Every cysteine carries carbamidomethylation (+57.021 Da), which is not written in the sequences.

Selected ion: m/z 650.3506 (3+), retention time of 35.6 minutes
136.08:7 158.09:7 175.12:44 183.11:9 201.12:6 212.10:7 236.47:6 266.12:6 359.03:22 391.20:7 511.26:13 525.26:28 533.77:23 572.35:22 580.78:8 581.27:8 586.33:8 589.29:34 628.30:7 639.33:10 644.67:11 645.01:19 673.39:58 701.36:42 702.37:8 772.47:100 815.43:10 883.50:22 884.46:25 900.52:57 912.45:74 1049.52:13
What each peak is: 158.09 is y1-NH3, 175.12 is y1, 183.11 is internal-LS-H2O, 201.12 is internal-LS, 212.10 is internal-PN, 266.12 is internal-HQ, 391.20 is b7-NH3++, 525.26 is b9++, 572.35 is y5, 580.78 is b10-NH3++, 589.29 is b10++, 644.67 is parent-NH3+++, 645.01 is parent-NH3+++ M+1, 673.39 is y6, 701.36 is b6, 772.47 is y7, 883.50 is y8-NH3, 884.46 is a8, 900.52 is y8, 912.45 is b8, 1049.52 is b9
Sequence: SREQLSPNHQVTGNILR (90%)
Formula: C81H137N29O27
Error: +3.1 ppm
Explained intensity: 83%
Backbone bonds with an ion: 7 of 16
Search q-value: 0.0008
Taxon: Dreissena polymorpha
Neutral mass: 1948.030 Da
Stretches of unproven order: S1-S6, P7-N8, G13-L16

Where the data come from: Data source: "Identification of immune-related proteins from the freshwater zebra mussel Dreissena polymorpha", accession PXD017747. The sample was prepared from Dreissena polymorpha. Digestion enzyme: trypsin. Data acquired on Q Exactive HF.